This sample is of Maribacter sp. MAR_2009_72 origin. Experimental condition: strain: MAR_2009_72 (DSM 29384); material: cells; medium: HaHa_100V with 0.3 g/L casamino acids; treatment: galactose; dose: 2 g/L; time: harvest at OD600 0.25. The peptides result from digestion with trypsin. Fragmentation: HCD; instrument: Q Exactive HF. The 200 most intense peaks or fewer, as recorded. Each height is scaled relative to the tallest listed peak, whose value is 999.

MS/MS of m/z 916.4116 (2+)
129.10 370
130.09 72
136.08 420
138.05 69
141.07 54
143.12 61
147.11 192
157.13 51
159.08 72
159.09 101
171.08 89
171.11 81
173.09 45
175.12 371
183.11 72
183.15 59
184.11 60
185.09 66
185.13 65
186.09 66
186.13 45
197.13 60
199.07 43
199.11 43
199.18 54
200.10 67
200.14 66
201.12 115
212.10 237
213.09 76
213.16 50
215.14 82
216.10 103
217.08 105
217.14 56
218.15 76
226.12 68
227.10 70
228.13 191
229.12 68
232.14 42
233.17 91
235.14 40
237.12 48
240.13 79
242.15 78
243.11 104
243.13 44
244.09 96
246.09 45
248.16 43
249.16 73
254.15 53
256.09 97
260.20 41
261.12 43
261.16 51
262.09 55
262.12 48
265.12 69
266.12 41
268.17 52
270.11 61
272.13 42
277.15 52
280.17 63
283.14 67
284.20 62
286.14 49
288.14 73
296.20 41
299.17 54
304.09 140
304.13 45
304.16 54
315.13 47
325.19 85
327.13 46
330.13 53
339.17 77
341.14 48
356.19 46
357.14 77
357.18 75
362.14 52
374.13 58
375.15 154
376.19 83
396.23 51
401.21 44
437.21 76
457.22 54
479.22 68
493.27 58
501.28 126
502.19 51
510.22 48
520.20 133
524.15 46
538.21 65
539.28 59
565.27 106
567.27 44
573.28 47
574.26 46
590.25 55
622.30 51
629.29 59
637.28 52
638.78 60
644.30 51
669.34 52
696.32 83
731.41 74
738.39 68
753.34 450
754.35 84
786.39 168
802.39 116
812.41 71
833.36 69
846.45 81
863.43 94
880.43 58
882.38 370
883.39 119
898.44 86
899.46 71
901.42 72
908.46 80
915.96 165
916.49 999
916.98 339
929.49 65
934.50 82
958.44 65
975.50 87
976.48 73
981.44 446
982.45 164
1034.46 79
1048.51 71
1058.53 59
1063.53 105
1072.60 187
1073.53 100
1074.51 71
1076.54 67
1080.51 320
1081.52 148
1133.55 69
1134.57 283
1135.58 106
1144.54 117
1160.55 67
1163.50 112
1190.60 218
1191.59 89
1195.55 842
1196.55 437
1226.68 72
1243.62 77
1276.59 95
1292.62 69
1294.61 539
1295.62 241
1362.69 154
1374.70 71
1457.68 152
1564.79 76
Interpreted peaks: 136.08 (imm Y); 141.07 (b2-H2O); 159.08 (b2); 175.12 (y1); 256.09 (b3-H2O); 286.14 (internal VEG); 357.14 (b4-H2O); 375.15 (b4); 437.21 (y3); 479.22 (internal DTYV); 510.22 (a5); 520.20 (b5-H2O); 538.21 (b5); 565.27 (y4); 637.28 (b6); 696.32 (y5); 753.34 (y6); 833.36 (b8-H2O); 882.38 (y7); 883.39 (y7 isotope); 981.44 (y8); 982.45 (y8 isotope); 1080.51 (y9); 1081.52 (y9 isotope); 1195.55 (y10); 1196.55 (y10 isotope); 1276.59 (y11-H2O); 1294.61 (y11); 1295.62 (y11 isotope); 1457.68 (y12)
Leading candidate: GTDTYVDVVEGMQFDR (0.99)
Theoretical neutral mass: 1830.8094 Da | Precursor mass error: -0.4 ppm | Intensity explained: 34% | Precursor neutral mass: 1830.809 Da | Order not fixed by the main ion series: G1-T2, D3-T4, F14-D15